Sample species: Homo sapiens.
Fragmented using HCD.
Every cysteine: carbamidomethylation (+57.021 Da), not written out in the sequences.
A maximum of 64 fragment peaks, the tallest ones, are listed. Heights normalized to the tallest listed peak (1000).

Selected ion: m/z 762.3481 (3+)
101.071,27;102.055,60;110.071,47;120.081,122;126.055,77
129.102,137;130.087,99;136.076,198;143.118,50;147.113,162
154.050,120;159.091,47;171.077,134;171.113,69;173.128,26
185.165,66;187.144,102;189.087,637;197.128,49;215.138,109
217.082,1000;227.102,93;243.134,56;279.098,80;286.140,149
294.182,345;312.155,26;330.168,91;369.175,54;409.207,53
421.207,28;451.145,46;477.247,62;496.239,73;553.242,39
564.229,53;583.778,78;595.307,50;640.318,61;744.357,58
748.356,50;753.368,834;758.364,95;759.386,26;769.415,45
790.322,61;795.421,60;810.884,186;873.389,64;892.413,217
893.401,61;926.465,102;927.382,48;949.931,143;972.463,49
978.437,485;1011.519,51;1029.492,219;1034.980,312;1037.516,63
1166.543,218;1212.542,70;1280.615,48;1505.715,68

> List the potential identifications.
SELGDYDPELHGVDYVSDFK
Probability correct: 0.99

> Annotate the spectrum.
102.055 (imm E), 110.071 (imm H), 120.081 (imm F), 129.102 (y1-H2O), 130.087 (y1-NH3), 136.076 (imm Y), 143.118 (int(LG-CO)), 147.113 (y1), 171.113 (int(LG)), 189.087 (a2), 215.138 (int(EL-CO)), 217.082 (b2), 227.102 (int(PE)), 243.134 (int(EL)), 279.098 (int(DY)), 286.140 (int(LGD)), 294.182 (y2), 312.155 (b3-H2O), 330.168 (b3), 369.175 (b4-H2O), 409.207 (y3), 451.145 (int(GDYD)), 477.247 (int(PELH)), 496.239 (y4), 583.778 (y10²⁺), 595.307 (y5), 640.318 (y11²⁺), 744.357 (y13-H2O²⁺), 753.368 (y13²⁺), 758.364 (y6), 810.884 (y14²⁺), 873.389 (y7), 892.413 (y15²⁺), 949.931 (y16²⁺), 972.463 (y8), 978.437 (y17²⁺), 1029.492 (y9), 1034.980 (y18²⁺), 1166.543 (y10), 1505.715 (y13)

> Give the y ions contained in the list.
y1, y2, y3, y4, y5, y6, y7, y8, y9, y10, y11, y13, y14, y15, y16, y17 and y18.

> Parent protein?
Protein 4.1 (EPB41, P11171), residues 335 to 354.

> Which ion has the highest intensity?
What appears at m/z 217.082 is b2, namely the first 2 residues (SE), charge 1+.